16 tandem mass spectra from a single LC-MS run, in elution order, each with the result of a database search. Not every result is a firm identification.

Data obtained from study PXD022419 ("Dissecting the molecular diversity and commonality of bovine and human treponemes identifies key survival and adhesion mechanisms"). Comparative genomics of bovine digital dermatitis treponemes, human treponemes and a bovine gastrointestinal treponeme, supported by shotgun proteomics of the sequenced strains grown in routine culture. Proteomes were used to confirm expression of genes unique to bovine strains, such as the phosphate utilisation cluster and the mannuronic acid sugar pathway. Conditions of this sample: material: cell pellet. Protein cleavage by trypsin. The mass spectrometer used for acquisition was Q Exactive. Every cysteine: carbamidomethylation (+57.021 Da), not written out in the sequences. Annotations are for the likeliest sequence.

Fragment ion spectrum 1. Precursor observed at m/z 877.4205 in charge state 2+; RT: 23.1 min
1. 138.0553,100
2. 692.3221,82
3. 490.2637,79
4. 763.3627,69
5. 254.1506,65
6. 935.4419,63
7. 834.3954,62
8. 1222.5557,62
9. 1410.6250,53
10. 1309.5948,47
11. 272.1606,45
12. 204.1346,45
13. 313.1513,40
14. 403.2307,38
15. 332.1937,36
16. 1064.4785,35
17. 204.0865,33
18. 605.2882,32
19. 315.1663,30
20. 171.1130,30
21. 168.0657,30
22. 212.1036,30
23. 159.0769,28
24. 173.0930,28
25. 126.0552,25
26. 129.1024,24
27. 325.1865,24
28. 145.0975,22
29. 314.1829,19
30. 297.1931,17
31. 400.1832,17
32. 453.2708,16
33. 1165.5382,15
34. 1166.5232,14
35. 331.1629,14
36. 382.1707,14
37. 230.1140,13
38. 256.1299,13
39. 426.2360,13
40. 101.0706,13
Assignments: no ion series assigned
Proposed peptides: none found
A peptide near this m/z would explain some peaks: IGTATSGTETAASDSAQGK [z=2] - b2+ = 171.11, y2+ = 204.13, b3+ = 272.16, y3+ = 332.19, y4+ = 403.23, y5+ = 490.26, y6+ = 605.29, y7+ = 692.32, y8+ = 763.36, y9+ = 834.40, y10+ = 935.44, y11+ = 1064.48, y12+ = 1165.54, y13+ = 1222.56, y14+ = 1309.59, y15+ = 1410.63

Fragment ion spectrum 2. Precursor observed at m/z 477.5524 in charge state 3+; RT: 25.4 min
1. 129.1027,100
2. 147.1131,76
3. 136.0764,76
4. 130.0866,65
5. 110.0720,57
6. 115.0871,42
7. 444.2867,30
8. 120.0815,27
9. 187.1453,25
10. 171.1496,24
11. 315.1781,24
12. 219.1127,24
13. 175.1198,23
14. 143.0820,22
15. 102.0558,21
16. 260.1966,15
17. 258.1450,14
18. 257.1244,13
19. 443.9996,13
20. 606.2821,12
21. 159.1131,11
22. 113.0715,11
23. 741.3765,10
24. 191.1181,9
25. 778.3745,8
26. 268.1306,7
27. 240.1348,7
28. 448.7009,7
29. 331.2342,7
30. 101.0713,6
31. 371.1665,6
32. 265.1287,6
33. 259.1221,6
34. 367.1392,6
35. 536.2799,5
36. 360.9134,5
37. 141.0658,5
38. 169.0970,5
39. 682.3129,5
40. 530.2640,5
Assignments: y1+ = 147.11, y4+ = 530.26, y7++ = 448.70, y1-H2O+ = 129.10, y1-NH3+ = 130.09, y4-NH3++ = 257.12, y6-H2O++ = 371.17, internal ASV-H2O = 240.13, internal ASV = 258.15, internal HND = 367.14, immonium H = 110.07, immonium Y = 136.08
Proposed peptides:
- NASVYHNDYGYK, low

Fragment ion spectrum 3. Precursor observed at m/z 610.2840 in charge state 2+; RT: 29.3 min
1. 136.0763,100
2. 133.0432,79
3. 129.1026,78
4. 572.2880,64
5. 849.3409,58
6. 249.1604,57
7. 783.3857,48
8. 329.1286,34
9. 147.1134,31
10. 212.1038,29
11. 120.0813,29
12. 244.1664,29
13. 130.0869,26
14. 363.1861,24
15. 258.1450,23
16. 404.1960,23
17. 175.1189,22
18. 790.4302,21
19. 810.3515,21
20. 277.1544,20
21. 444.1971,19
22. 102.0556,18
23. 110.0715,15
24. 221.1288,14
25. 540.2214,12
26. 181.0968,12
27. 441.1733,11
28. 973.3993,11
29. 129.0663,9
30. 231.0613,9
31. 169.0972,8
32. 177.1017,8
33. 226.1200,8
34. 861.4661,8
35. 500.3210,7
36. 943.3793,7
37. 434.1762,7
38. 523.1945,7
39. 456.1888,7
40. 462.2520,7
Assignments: y1+ = 147.11, y2+ = 244.17, y3+ = 404.20, y5+ = 572.29, y7+ = 783.39, b2+ = 277.15, y1-H2O+ = 129.10, y1-NH3+ = 130.09, a2+ = 249.16, internal PAC = 329.13, internal PNPAC = 540.22, immonium C(cam) = 133.04, immonium Y = 136.08
Proposed peptides:
- LYCPNPACPK, high

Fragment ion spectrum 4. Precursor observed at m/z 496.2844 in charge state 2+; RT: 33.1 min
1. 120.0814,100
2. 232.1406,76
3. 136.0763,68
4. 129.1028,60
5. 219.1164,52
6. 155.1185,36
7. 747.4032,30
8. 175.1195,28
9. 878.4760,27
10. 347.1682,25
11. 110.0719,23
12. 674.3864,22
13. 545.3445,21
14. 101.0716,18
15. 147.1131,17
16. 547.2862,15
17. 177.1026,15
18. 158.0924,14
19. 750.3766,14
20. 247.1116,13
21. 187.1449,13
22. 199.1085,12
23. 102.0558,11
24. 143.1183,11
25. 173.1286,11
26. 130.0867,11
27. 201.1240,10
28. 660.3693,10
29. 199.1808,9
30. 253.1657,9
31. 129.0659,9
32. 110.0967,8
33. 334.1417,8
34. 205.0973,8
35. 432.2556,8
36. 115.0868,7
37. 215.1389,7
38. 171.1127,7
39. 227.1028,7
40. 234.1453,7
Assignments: y1+ = 147.11, y3+ = 432.26, y4+ = 545.34, y5+ = 674.39, y7+ = 878.48, b2+ = 171.11, y1-H2O+ = 129.10, y1-NH3+ = 130.09, a2+ = 143.12, internal GFE = 334.14, immonium E = 102.06, immonium F = 120.08
Proposed peptides:
- LGFEIERK, high

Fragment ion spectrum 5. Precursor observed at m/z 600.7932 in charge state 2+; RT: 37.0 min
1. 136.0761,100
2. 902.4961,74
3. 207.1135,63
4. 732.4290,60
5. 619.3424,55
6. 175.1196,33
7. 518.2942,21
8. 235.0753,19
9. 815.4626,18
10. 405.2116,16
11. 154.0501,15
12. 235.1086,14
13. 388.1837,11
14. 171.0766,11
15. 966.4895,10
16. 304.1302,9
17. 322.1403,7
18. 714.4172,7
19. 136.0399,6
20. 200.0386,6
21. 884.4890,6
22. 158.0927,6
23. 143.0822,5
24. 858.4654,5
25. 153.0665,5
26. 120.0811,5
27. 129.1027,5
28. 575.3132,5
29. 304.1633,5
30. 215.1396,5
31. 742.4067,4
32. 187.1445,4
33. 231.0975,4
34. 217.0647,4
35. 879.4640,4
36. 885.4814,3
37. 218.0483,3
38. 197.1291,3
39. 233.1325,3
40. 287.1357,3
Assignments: no ion series assigned
Proposed peptides: unassigned

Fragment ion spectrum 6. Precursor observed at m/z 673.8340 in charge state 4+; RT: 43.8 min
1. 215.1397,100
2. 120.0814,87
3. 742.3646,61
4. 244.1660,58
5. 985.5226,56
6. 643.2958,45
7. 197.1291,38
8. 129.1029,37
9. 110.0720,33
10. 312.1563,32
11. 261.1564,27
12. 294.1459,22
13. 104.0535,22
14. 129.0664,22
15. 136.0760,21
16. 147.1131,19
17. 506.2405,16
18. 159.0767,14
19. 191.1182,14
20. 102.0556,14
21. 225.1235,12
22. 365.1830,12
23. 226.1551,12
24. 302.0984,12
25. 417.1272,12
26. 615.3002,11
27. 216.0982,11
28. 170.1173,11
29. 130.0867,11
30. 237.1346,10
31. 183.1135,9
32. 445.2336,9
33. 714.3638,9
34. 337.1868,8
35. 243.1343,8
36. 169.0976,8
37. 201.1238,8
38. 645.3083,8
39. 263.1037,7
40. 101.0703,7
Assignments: y1+ = 147.11, y2+ = 244.17, y9+ = 985.52, b2+ = 243.13, y1-H2O+ = 129.10, y1-NH3+ = 130.09, y2-H2O+ = 226.16, b2-H2O+ = 225.12, b3-H2O+ = 312.16, a1+ = 102.06, a2+ = 215.14, internal SA = 159.08, internal PA = 169.10, internal IS-H2O = 183.11, internal VP = 197.13, internal IS = 201.12, internal TN = 216.10, internal HV = 237.13, internal FD = 263.10, internal DGE = 302.10, internal DGED = 417.13, internal AHHV = 445.23, internal PAEAHH = 643.30, immonium M = 104.05, immonium H = 110.07, immonium F = 120.08
Proposed peptides:
- EISAFDGEDIKGVTNMPAEAHHVPK, low

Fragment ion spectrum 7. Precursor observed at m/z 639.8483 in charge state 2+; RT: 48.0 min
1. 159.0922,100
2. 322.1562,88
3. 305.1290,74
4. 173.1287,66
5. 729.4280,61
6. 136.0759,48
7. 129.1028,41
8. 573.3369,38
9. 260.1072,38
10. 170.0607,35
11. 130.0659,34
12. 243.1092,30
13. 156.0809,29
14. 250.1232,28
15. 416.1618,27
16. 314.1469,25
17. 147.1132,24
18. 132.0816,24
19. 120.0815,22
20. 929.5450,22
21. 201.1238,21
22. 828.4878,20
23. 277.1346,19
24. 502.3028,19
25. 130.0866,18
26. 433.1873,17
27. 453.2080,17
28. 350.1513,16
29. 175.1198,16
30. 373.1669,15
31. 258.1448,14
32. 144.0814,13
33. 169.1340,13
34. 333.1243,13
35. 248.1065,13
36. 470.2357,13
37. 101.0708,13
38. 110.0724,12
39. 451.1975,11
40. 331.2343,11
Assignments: no ion series assigned
Proposed peptides: none found

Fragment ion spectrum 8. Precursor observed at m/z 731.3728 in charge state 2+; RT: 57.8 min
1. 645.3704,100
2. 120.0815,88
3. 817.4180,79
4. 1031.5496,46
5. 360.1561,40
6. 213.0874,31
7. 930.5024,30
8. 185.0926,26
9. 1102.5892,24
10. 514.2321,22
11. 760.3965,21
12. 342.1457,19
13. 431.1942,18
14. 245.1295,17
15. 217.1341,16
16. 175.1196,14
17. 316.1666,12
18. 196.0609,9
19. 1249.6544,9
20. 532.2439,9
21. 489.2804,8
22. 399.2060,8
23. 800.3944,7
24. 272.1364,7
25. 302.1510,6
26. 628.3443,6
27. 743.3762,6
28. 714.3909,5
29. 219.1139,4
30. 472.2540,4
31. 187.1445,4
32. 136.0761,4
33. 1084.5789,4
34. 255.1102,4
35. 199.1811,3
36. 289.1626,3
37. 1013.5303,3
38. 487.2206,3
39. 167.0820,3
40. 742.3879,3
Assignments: y1+ = 175.12, y2+ = 289.16, y4+ = 532.24, b5++ = 316.17, b6+ = 817.42, b7+ = 930.50, y2-NH3+ = 272.14, y4-H2O+ = 514.23
Proposed peptides:
- MELRTWIENNR, low

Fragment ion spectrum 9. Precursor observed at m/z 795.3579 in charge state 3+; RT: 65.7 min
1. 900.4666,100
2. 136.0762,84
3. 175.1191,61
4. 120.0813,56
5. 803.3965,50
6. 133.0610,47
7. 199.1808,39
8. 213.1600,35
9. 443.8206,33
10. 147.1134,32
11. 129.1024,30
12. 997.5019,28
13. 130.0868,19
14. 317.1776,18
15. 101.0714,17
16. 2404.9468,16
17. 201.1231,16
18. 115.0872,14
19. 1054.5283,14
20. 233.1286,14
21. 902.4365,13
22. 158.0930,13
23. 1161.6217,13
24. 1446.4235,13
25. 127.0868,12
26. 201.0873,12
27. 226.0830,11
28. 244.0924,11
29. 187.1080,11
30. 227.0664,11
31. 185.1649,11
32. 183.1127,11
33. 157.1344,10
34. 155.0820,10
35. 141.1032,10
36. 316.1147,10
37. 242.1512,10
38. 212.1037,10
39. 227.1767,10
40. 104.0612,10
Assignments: no ion series assigned
Proposed peptides: no peptide assigned

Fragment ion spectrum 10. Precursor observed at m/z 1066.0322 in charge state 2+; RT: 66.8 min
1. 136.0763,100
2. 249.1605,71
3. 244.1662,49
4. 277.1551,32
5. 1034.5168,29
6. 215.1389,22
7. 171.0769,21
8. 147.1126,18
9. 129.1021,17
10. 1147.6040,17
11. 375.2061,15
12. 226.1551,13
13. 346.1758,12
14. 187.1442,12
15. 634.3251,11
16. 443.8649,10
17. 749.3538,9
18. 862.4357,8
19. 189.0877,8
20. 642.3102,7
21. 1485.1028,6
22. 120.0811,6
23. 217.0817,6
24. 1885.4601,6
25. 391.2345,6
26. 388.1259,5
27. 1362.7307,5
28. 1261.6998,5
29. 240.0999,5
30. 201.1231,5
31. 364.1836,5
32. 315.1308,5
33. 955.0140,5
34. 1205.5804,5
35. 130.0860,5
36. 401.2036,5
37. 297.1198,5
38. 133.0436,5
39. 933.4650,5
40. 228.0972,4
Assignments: no ion series assigned
Proposed peptides: not identified
A peptide near this m/z would explain some peaks: YLSTSGCTLLTALDTSAMPK [z=2] - y1+ = 147.11, y2+ = 244.17, b2+ = 277.16, b3+ = 364.18, y3+ = 375.21, y6+ = 634.33, y7+ = 749.35, y8+ = 862.44, y9+ = 933.47, y10+ = 1034.52, y11+ = 1147.60

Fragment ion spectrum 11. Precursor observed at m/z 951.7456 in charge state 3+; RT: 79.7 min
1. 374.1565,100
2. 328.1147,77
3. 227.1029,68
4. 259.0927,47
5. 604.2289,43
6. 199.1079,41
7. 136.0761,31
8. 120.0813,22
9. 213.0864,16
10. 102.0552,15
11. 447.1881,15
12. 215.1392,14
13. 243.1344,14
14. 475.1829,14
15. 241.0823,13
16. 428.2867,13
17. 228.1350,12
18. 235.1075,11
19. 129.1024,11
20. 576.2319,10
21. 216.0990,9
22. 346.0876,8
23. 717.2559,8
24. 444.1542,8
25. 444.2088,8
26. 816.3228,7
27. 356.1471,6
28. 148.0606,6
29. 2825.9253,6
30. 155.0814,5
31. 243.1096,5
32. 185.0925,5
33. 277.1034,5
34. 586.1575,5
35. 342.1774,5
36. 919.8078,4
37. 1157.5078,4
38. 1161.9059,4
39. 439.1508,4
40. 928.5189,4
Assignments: y1+ = 148.06, y2+ = 277.10, y3+ = 374.16, b2+ = 243.13, b6+ = 717.26, b7+ = 816.32, b10+ = 1157.51, y2-H2O+ = 259.09, y3-H2O+ = 356.15, a2+ = 215.14, internal PDD = 328.11, internal VQN = 342.18, internal DDD = 346.09, internal TNLD = 444.21, internal PDDF = 475.18, internal PDDFE = 604.23, immonium E = 102.06, immonium F = 120.08, immonium Y = 136.08
Proposed peptides:
- LEEDDDVQNVYTNLDIPDDFEPEE, high

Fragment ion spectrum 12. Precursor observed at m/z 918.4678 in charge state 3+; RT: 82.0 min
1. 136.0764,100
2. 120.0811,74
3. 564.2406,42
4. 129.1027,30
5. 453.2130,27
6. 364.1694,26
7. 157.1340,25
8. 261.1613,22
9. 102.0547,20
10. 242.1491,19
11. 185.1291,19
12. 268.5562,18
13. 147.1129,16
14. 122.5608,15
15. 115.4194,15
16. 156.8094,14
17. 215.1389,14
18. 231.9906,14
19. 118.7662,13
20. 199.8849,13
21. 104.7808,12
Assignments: no ion series assigned
Proposed peptides: not identified

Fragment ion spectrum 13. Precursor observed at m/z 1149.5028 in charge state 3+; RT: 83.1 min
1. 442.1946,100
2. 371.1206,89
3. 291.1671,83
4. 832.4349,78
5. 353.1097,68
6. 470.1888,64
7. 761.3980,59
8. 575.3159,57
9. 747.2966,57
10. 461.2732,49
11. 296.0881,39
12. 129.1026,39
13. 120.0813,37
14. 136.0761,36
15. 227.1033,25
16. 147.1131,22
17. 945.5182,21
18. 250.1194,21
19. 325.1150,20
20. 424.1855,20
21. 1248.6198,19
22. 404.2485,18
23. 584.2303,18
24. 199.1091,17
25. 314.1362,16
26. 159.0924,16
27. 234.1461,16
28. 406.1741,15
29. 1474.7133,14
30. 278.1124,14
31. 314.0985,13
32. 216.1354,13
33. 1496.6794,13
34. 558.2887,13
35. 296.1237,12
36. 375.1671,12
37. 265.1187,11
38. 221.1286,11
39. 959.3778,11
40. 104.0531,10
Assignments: no ion series assigned
Proposed peptides: not identified

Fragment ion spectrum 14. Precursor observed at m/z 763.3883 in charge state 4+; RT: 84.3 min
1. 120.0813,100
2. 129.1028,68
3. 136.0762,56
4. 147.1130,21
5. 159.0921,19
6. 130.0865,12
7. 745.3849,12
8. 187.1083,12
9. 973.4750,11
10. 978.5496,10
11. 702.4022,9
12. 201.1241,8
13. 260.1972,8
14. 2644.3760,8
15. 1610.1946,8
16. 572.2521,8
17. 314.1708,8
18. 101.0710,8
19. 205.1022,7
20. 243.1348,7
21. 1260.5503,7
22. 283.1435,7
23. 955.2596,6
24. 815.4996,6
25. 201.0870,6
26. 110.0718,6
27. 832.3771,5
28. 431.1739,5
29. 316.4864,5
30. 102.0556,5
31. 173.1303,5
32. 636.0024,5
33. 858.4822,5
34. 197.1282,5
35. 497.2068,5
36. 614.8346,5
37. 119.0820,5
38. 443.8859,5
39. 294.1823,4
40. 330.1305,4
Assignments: y1+ = 147.11, y2+ = 260.20, y6+ = 702.40, y7+ = 815.50, y8+ = 978.55, b7+ = 745.38, b9+ = 973.48, y1-H2O+ = 129.10, y1-NH3+ = 130.09, internal SI-CO = 173.13, internal AE = 201.09, internal SI = 201.12, internal LE = 243.13, internal LEA = 314.17, internal EAE = 330.13, immonium Q = 101.07, immonium E = 102.06, immonium F = 120.08, immonium Y = 136.08
Proposed peptides:
- LKDAETSIDVFYDGKDFQYLEAELIK, high

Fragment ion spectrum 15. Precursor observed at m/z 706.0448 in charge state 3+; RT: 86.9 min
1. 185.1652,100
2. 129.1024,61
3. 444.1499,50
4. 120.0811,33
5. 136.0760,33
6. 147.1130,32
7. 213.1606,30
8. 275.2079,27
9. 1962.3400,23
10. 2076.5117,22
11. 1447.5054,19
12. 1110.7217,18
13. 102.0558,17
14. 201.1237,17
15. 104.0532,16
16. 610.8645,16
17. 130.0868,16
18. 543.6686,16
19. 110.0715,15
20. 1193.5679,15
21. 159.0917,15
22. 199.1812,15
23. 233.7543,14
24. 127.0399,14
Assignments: no ion series assigned
Proposed peptides: no confident match

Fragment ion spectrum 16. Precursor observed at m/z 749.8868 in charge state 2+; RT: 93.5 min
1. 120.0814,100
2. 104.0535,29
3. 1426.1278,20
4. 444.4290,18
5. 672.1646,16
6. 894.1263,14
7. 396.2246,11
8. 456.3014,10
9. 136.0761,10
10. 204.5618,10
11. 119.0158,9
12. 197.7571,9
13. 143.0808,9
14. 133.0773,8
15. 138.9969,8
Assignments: no ion series assigned
Proposed peptides: unassigned